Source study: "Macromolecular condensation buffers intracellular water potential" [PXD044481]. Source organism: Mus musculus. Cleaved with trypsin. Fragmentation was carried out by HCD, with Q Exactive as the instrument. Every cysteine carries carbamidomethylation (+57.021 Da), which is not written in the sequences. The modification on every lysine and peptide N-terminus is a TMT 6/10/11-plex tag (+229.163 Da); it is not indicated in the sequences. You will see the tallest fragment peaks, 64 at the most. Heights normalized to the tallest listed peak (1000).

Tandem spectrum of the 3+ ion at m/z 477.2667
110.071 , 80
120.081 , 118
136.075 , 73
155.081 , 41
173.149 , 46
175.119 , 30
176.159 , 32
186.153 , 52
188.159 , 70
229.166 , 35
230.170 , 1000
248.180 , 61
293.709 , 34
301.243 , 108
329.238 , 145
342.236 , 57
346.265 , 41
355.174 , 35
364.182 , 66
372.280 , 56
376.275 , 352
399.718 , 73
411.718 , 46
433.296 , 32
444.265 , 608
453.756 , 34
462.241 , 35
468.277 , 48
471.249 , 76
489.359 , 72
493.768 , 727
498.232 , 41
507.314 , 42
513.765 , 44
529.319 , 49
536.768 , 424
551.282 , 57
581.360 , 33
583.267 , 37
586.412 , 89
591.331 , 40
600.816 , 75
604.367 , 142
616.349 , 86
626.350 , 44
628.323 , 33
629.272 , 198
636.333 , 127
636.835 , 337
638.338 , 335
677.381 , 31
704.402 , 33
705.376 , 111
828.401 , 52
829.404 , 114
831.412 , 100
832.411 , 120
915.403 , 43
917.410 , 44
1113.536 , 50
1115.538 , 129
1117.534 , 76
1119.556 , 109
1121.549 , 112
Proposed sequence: VDFTFYPRR (prob. 0.65)
What each peak is:
y1: 175.119
y7 2+: 493.768
y8 2+: 551.282
b1: 329.238
b2: 444.265
b3: 591.331
y6-NH3 2+: 411.718
a1: 301.243
imm F: 120.081
imm Y: 136.075
cleaved tag: 230.170